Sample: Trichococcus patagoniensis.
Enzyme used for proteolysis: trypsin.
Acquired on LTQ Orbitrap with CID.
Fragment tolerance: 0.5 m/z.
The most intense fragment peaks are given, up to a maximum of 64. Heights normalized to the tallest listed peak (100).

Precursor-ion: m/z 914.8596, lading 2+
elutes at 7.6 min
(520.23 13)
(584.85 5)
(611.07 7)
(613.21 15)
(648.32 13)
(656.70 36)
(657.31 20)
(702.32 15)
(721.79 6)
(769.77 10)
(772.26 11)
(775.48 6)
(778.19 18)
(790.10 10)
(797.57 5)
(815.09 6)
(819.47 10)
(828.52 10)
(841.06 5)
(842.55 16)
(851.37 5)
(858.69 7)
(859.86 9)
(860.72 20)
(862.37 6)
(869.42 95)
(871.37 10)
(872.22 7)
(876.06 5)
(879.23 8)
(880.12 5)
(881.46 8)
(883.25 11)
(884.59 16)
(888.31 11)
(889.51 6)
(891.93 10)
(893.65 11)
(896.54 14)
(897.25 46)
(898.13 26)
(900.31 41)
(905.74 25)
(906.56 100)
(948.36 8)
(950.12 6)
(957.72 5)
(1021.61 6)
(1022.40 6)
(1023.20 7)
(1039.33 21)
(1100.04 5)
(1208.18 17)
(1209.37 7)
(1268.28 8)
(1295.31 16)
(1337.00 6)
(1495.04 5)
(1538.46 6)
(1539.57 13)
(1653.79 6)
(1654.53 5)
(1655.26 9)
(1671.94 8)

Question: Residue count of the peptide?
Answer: The peptide is 15 residues long.

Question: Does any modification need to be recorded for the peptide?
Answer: Yes; carbamidomethylation on C2, carbamidomethylation on C8, carbamidomethylation on C9 and carbamidomethylation on C13.

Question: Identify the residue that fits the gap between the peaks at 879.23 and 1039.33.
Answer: Spacing 160.10 -> cysteine (C) with carbamidomethylation, residue mass 160.03.

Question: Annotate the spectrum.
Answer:
ion	m/z
y11++	656.70
precursor-H2O++	905.74
y8	1039.33
y13++	778.19
y6-NH3	702.32
y10++	613.21
y8++	520.23
b7-H2O	772.26
b7	790.10
y7	879.23
y8-NH3	1022.40
y7-NH3	862.37
y13-NH3	1538.46
y7 isotope	880.12
y9++	584.85
b14	1654.53

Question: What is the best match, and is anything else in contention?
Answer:
1. LC[+57.0215]NESGEC[+57.0215]C[+57.0215]GNGC[+57.0215]RR, probability 99%

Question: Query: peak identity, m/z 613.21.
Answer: m/z 613.21 is y10++: the last 10 residues (GECCGNGCRR), charge 2+.

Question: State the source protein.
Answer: UPF0251 protein C8U37_10850 (C8U37_10850, A0A2T5IL03), residues 96 to 110.

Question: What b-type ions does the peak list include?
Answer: b7 and b14.